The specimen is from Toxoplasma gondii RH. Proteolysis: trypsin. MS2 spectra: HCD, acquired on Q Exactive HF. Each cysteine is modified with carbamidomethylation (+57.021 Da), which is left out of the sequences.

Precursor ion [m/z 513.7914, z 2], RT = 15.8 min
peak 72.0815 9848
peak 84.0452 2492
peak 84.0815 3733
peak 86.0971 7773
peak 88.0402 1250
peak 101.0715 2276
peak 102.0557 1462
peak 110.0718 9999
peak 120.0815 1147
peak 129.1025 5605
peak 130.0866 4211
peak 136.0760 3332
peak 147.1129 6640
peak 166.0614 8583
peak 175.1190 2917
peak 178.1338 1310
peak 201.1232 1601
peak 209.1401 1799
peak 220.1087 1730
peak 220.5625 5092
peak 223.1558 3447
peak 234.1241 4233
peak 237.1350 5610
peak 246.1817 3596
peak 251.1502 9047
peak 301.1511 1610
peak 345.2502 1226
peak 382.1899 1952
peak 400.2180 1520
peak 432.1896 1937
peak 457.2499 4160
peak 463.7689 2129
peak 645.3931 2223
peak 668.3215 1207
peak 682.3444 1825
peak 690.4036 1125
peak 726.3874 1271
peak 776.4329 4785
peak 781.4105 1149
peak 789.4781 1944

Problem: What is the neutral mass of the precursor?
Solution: Mass (neutral) 1025.568 Da, computed as (m/z − 1.00728) × 2.

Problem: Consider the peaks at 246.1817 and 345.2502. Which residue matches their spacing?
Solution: The gap is 99.0685, which matches valine (V), residue mass 99.0684.

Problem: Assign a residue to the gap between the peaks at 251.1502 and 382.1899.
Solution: The two peaks differ by 131.0397; this matches methionine (M), residue mass 131.0405.

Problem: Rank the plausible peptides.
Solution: LHMTAQVVK
Probability correct: 99%

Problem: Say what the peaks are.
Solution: imm. V 72.0815, imm. Q-NH3 84.0452, imm. K-NH3 84.0815, imm. L/I 86.0971, imm. Q 101.0715, imm. H 110.0718, y1-H2O 129.1025, y1-NH3 130.0866, y1 147.1129, a2 223.1558, y2 246.1817, b2 251.1502, int TAQ 301.1511, y3 345.2502, b3 382.1899, int TAQV 400.2180, int MTAQ 432.1896, y8 2+ 457.2499, y6 645.3931, y7 776.4329, b7 781.4105

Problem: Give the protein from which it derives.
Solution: non-specific serine/threonine protein kinase (BN1205_056070, B9QIR6), residues 339 to 347.

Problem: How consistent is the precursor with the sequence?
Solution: The mass error is -0.9 ppm, as the calculated m/z is 513.7919.

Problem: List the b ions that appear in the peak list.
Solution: b2, b3 and b7.